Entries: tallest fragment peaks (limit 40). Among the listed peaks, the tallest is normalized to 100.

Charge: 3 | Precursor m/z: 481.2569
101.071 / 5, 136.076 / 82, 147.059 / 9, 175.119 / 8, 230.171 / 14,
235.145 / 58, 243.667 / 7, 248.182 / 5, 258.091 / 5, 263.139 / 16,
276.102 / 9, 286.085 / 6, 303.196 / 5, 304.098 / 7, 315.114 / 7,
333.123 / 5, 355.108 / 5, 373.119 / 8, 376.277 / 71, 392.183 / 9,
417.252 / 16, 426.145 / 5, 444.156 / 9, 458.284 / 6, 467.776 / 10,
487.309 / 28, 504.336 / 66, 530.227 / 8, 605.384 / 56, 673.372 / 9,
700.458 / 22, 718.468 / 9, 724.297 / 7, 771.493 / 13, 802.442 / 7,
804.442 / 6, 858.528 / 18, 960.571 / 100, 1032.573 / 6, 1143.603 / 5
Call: YVEC[Propionamide]SALTQK[TMT6plex], 0.99
Elemental formula: C60[13C]4H105N14[15N]O20S | Theoretical neutral mass: 1440.7486 Da | Precursor mass error: +0.2 ppm | Bonds covered: 6 of 9 | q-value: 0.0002 | Precursor neutral mass: 1440.749 Da
Ions assigned: [(376.28, "y1"), (504.34, "y2"), (605.38, "y3"), (303.20, "y3++"), (718.47, "y4"), (263.14, "b2"), (392.18, "b3"), (724.30, "b6"), (487.31, "y2-NH3"), (700.46, "y4-H2O"), (771.49, "y5-H2O"), (858.53, "y6-H2O"), (1032.57, "y7-H2O"), (235.15, "a2"), (276.10, "internal EC[Propionamide]-CO"), (286.09, "internal EC[Propionamide]-H2O"), (304.10, "internal EC[Propionamide]"), (315.11, "internal C[Propionamide]SA-H2O"), (333.12, "internal C[Propionamide]SA"), (101.07, "Q immonium"), (136.08, "Y immonium"), (230.17, "cleaved tag")]

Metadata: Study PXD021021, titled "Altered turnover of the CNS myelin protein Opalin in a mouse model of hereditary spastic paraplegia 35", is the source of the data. The sample originates from Mus musculus. The sample: material: brain myelin; mixed conditions: wild type and FA2H knockout at 6, 13 and 17 months. Digestion of the proteins employed trypsin. Data were collected on LTQ Orbitrap Velos. Peaks come from MaxQuant's processed lists, in which most multiply charged fragments are given as 1+.